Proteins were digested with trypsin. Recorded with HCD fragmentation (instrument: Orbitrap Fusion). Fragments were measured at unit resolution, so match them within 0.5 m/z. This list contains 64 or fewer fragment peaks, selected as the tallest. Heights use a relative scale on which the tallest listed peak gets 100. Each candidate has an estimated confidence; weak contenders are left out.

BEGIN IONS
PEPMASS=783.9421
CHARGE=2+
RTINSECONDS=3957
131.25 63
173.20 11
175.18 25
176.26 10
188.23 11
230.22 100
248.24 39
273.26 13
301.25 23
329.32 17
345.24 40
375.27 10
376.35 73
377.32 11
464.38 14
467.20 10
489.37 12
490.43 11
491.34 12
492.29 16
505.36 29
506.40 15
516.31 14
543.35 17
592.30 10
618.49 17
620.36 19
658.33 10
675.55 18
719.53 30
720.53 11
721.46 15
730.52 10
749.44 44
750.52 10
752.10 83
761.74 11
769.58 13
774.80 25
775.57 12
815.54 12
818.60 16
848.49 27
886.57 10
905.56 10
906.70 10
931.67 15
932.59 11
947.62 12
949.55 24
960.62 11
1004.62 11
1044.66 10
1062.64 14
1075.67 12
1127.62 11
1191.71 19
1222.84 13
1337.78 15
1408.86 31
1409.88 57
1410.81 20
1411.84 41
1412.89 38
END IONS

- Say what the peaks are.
  376.35,y1 +K[TMT6plex]
505.36,y2 +E
618.49,y3 +L
719.53,y4 +T
818.60,y5 +V
947.62,y6 +E
1075.67,y7 +Q
1222.84,y8 +F
345.24,b1 +[TMT6plex]-D
492.29,b2 +F
620.36,b3 +Q
749.44,b4 +E
848.49,b5 +V
949.55,b6 +T
1062.64,b7 +L
1191.71,b8 +E
1044.66,b7-H2O
464.38,a2
592.30,a3
721.46,a4
377.32,y1 M+1
720.53,y4 M+1
750.52,b4 M+1

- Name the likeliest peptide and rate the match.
  [TMT6plex]-DFQEVTLEK[TMT6plex] (prob. 99%)

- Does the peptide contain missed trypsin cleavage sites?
  It has none.

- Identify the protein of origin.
  Cytosolic iron-sulfur assembly component 3 (CIAO3, Q9H6Q4), residues 348 to 356; the same sequence is also encoded elsewhere (other genes: 1).

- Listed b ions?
  b1, b2, b3, b4, b5, b6, b7 and b8.